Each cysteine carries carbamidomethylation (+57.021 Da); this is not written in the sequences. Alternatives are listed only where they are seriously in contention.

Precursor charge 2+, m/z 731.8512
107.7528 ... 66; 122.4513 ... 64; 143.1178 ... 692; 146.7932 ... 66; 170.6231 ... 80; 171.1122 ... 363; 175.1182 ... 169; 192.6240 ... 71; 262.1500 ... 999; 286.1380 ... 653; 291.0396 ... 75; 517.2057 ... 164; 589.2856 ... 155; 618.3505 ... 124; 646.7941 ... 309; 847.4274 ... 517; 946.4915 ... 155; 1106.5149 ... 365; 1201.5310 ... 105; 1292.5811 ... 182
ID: AVDACVNDLKDSR
Posterior probability: 99%
Close rivals: n/a
Molecular formula: C58H99N19O23S; Monoisotopic mass: 1461.6882 Da; Cleavages seen: 8 of 12; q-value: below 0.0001; Observed mass: 1461.688 Da
Peak identities: 262.1500 is y2; 143.1178 is a2; 286.1380 is b3; 847.4274 is y7; 1106.5149 is y9; 171.1122 is b2; 646.7941 is y11++; 1292.5811 is y11; 175.1182 is y1; 517.2057 is b5; 589.2856 is y10++; 946.4915 is y8; 618.3505 is y5; 1201.5310 is b11

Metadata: Sample organism: Trichoplax sp. H2. Experimental condition: material: whole animals. The enzyme used for digestion was trypsin. Peptides were fragmented with HCD and the spectra were recorded on Q Exactive.